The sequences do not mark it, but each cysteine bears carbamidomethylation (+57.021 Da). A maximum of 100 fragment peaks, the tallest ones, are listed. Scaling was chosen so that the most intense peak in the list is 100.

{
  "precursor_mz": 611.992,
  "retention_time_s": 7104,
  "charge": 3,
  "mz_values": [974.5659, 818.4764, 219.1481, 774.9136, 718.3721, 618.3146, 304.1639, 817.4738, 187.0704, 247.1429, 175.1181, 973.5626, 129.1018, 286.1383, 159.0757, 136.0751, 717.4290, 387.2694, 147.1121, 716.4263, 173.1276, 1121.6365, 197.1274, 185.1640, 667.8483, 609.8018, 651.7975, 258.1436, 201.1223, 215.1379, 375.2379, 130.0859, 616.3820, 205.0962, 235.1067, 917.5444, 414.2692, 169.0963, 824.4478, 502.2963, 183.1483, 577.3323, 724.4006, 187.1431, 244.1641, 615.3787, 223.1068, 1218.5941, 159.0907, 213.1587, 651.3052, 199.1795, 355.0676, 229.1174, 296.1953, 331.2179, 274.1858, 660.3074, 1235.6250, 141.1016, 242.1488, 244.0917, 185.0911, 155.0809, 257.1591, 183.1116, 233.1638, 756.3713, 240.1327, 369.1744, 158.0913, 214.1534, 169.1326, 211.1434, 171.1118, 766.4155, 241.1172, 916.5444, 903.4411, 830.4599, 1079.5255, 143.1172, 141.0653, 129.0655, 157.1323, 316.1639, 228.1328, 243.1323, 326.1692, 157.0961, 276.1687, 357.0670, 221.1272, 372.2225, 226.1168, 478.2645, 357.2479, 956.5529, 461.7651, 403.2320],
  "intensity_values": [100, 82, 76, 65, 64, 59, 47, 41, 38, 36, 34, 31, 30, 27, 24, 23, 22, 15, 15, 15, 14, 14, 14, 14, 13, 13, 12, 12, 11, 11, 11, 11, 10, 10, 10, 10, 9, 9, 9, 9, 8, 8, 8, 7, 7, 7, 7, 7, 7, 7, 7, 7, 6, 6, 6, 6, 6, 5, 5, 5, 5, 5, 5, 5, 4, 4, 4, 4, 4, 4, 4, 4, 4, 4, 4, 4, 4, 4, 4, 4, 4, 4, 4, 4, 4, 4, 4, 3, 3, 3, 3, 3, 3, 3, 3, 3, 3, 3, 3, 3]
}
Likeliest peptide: DAVITVPAFFNQAERR 90%
Modifications: none | Elemental formula: C82H128N24O24 | Theoretical neutral mass: 1832.9533 Da | Bonds covered: 7 of 15 | Taxon: Sparus aurata | Measured neutral mass: 1832.954 Da | Stretches of unproven order: D1-A2, P7-E14
What each peak is:
158.0913,y1-NH3
159.0757,a2
175.1181,y1
187.0704,b2
258.1436,a3
286.1383,b3
316.1639,int. PAF
331.2179,y2
609.8018,y10-NH3++
618.3146,y10++
667.8483,y11++
718.3721,y12++
756.3713,y6-NH3
774.9136,y13++
824.4478,y14++
903.4411,y7-NH3
1218.5941,y10-NH3
1235.6250,y10

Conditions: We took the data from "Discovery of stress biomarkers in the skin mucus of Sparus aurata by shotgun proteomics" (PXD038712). The sample derives from Sparus aurata. The sample: material: skin mucus; treatment: hypoxia. The proteins underwent trypsin digestion. Tandem mass spectra were obtained on Q Exactive.